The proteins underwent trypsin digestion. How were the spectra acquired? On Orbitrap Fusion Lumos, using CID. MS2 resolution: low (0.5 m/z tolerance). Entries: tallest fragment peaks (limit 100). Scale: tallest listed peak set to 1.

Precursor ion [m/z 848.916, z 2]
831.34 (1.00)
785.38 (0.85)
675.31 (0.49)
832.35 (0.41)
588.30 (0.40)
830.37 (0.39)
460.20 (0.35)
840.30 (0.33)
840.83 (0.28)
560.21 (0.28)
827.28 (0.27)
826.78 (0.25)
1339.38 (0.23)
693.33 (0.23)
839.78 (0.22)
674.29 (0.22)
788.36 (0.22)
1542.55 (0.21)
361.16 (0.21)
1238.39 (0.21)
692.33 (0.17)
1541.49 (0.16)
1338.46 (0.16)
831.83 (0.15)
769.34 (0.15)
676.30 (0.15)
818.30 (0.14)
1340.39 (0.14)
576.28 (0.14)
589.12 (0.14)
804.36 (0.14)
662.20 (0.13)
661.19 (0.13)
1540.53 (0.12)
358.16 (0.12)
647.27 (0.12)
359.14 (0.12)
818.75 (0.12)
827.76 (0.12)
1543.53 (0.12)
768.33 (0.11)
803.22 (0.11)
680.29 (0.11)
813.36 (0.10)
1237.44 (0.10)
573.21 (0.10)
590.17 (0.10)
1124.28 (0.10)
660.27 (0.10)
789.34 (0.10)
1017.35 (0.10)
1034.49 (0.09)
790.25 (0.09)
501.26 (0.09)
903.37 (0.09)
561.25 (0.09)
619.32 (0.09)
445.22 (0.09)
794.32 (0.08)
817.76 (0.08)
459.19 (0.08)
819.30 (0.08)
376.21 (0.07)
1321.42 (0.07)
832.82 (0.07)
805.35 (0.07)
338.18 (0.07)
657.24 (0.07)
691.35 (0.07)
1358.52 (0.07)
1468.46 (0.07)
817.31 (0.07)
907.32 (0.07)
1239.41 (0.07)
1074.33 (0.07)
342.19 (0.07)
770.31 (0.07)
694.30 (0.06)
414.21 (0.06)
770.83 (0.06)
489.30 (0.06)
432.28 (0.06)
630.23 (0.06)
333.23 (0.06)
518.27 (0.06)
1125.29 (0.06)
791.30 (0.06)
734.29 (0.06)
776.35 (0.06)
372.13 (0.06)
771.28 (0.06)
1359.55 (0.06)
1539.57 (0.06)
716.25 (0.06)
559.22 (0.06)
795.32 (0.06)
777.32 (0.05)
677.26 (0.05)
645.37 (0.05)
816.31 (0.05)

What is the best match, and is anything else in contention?
[+229.1629]-QTNGC[+57.0215]LNGYTPSR
P(correct): 99%

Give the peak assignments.
y3-17: 342.19
b1: 358.16
b2: 459.19
y4: 460.20
b3: 573.21
b4: 630.23
y6-18: 662.20
y6: 680.29
y7-18: 776.35
y7: 794.32
y7 isotope: 795.32
precursor-18^2+: 839.78
b6: 903.37
y8: 907.32
b7: 1017.35
b8: 1074.33
y10: 1124.28
y10 isotope: 1125.29
b9: 1237.44
y11: 1238.39
y11 isotope: 1239.41
b10: 1338.46
y12: 1339.38
y12 isotope: 1340.39